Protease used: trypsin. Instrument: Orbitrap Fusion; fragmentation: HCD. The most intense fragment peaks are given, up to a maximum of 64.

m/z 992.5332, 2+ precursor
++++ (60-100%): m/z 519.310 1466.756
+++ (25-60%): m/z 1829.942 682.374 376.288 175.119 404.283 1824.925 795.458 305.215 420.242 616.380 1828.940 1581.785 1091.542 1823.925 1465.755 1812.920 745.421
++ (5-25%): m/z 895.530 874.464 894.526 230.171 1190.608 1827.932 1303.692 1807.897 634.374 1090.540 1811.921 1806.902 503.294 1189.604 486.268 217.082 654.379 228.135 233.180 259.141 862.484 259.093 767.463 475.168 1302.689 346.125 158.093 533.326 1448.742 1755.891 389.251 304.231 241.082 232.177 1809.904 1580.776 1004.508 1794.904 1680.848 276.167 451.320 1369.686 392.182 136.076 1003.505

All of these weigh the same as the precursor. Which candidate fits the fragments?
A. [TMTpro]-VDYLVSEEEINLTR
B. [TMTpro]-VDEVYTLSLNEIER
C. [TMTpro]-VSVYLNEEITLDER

A, i.e. [TMTpro]-VDYLVSEEEINLTR. The number of matched b and y ions is 18 for A, 5 for B and 4 for C.

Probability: 99%
Fragment assignments: 136.076: imm. Y; 158.093: y1-NH3; 175.119: y1; 217.082: internal SE; 228.135: internal IN; 241.082: internal EE-H2O; 259.093: internal EE; 259.141: y2-NH3; 276.167: y2; 305.215: tag ion; 346.125: internal SEE; 376.288: a1; 389.251: y3; 392.182: internal DYL; 404.283: b1; 475.168: internal SEEE; 486.268: y4-NH3; 503.294: y4; 519.310: b2; 616.380: y5; 654.379: a3; 682.374: b3; 745.421: y6; 767.463: a4; 795.458: b4; 874.464: y7; 894.526: b5; 895.530: b5 M+1; 1003.505: y8; 1090.540: y9; 1189.604: y10; 1302.689: y11; 1465.755: y12; 1580.776: y13